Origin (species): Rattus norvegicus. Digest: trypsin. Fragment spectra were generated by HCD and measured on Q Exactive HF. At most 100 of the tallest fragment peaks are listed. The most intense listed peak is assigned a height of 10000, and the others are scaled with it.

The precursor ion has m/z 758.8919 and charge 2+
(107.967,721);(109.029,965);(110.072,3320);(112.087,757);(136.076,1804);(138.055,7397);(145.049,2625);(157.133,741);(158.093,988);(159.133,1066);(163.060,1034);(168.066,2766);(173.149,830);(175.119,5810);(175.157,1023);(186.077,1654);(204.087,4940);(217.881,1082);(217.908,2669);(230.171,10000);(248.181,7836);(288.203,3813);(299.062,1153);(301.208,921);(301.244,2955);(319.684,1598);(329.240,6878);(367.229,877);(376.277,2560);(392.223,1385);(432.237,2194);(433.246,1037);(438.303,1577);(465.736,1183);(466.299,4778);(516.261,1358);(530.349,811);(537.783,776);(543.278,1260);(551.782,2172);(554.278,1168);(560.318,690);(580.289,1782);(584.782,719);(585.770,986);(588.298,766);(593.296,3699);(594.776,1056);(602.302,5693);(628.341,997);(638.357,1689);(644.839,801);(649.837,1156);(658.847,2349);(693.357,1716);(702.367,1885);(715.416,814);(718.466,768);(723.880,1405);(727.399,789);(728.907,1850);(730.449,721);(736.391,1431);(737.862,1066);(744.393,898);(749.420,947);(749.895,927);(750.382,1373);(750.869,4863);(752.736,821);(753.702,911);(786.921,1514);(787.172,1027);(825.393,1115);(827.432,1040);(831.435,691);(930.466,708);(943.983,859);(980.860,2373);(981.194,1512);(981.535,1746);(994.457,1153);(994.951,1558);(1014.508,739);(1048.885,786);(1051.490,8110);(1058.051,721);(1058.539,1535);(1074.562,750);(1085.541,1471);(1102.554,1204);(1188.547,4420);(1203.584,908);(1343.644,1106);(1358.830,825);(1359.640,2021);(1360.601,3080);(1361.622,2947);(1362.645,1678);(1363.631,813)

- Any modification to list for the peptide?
  Yes, the peptide is modified: a TMT 6/10/11-plex tag on the N-terminus.

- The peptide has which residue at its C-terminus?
  Arginine (R).

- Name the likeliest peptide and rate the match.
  {"[TMT6plex]-VHPETYEWAR": "fairly confident, 95%"}

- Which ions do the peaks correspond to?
  230.171 (tag ion), 1051.490 (y8), 329.240 (b1), 175.119 (y1), 466.299 (b2), 1188.547 (y9), 110.072 (Imm-H), 301.244 (a1), 432.237 (y3), 136.076 (Imm-Y), 438.303 (a2), 1085.541 (b7), 750.382 (prec-NH3++), 543.278 (b7++), 825.393 (y6), 594.776 (y9++), 158.093 (y1-NH3), 585.770 (y9-H2O++), 749.895 (prec-H2O++), 112.087 (Imm-R-NH3)

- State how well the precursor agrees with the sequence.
  Compared with the calculated m/z (758.8909), the error amounts to +1.3 ppm.